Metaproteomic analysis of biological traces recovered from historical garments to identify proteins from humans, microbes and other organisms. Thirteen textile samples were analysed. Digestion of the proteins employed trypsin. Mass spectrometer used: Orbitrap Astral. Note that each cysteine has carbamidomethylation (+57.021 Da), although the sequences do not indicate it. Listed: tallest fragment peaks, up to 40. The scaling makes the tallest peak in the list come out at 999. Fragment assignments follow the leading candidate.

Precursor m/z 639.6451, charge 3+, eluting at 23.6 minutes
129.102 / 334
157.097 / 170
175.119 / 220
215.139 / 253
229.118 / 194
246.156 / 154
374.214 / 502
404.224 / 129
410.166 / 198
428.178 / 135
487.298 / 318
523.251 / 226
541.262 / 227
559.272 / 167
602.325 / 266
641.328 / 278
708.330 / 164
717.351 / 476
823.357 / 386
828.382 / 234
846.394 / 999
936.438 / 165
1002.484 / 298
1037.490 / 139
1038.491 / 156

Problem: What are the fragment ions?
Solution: 175.119 = y(1) +R; 246.156 = y(2) +A; 374.214 = y(3) +Q; 487.298 = y(4) +I; 602.325 = y(5) +D; 717.351 = y(6) +D; 846.394 = y(7) +E; 1002.484 = y(9) +GV; 559.272 = b(5); 828.382 = y(7)-H2O; 428.178 = b(4)-H2O; 541.262 = b(5)-H2O; 129.102 = internal-GV-CO; 157.097 = internal-GV; 215.139 = internal-TI; 229.118 = internal-ID

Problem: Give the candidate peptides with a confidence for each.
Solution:
1. ENTTIIDGAGVEDDIQAR, almost certain
Apparently also in the isolation window: ELTIDEAGFER, 2+, precursor 640.31. Ions: 708.330 = y(6); 823.357 = y(7); 936.438 = y(8); 1037.490 = y(9)